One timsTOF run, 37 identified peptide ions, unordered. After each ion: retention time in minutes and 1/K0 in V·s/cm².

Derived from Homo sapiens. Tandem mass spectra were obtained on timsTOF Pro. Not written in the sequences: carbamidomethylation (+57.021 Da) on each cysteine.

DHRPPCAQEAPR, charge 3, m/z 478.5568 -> 1/K0 0.764, RT 15.5 min
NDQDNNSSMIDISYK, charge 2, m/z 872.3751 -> 1/K0 1.075, RT 49.8 min
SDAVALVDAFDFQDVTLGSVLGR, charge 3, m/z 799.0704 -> 1/K0 1.020, RT 107.0 min
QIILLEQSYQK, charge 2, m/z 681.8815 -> 1/K0 0.982, RT 55.4 min
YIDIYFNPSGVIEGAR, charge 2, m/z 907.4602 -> 1/K0 1.127, RT 84.0 min
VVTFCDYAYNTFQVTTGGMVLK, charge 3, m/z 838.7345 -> 1/K0 1.061, RT 94.3 min
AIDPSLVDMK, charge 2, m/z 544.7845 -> 1/K0 0.880, RT 51.8 min
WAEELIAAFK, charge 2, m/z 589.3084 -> 1/K0 0.883, RT 79.3 min
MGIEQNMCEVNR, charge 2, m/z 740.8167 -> 1/K0 1.002, RT 40.2 min
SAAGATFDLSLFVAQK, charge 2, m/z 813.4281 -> 1/K0 1.138, RT 83.4 min
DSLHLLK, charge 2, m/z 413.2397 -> 1/K0 0.787, RT 34.4 min
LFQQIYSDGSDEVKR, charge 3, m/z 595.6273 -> 1/K0 0.867, RT 46.7 min
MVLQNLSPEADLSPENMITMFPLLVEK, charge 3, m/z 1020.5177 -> 1/K0 1.082, RT 110.3 min
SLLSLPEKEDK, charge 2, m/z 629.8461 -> 1/K0 0.981, RT 42.0 min
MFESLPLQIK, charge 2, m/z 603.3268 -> 1/K0 0.929, RT 72.2 min
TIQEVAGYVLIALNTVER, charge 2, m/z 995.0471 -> 1/K0 1.174, RT 107.3 min
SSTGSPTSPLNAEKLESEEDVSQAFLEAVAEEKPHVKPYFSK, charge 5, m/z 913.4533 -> 1/K0 1.072, RT 82.7 min
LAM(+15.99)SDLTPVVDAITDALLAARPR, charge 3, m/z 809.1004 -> 1/K0 1.010, RT 108.1 min
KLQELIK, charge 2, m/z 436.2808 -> 1/K0 0.808, RT 25.4 min
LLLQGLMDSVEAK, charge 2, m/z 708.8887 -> 1/K0 1.037, RT 82.0 min
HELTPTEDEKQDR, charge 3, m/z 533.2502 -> 1/K0 0.837, RT 16.0 min
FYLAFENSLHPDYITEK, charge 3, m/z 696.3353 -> 1/K0 0.918, RT 75.1 min
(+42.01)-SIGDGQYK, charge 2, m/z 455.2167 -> 1/K0 0.809, RT 19.9 min
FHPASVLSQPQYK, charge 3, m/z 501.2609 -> 1/K0 0.769, RT 40.8 min
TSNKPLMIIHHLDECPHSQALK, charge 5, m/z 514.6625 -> 1/K0 0.825, RT 41.4 min
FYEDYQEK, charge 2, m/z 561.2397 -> 1/K0 0.906, RT 29.6 min
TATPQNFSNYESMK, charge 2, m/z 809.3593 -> 1/K0 1.032, RT 43.3 min
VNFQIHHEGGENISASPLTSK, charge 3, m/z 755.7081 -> 1/K0 0.927, RT 45.0 min
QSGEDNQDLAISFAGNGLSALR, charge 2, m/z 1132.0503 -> 1/K0 1.249, RT 79.7 min
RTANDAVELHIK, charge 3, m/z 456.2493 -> 1/K0 0.792, RT 27.4 min
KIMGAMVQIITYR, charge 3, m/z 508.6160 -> 1/K0 0.860, RT 62.1 min
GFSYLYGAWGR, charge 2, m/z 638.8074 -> 1/K0 0.947, RT 69.3 min
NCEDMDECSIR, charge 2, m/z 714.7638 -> 1/K0 0.977, RT 29.8 min
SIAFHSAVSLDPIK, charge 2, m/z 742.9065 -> 1/K0 1.063, RT 58.7 min
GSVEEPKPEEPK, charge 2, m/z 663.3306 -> 1/K0 0.960, RT 22.0 min
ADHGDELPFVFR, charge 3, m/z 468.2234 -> 1/K0 0.777, RT 63.6 min
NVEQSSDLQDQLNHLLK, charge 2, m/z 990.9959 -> 1/K0 1.176, RT 67.4 min